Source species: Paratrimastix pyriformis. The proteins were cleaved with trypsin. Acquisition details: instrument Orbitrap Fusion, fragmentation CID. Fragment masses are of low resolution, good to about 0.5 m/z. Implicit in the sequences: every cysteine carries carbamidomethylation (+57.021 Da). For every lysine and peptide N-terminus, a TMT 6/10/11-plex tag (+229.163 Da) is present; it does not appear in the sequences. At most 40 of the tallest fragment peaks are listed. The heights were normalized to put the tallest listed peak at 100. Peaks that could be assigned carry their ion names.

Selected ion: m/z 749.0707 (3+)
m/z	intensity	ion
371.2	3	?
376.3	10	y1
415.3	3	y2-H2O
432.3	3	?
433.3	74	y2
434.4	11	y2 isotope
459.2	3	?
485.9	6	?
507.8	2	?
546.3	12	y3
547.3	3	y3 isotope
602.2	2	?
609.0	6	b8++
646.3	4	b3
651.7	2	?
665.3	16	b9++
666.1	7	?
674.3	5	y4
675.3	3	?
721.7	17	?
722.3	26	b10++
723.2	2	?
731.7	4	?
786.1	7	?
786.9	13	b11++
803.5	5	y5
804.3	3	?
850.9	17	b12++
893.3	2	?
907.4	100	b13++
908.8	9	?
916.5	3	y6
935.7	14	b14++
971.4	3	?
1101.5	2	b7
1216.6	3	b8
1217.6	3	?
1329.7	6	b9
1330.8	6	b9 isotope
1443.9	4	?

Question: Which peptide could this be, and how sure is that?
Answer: DWDPNLMDIIEQLGK
Confidence: very strong, 99%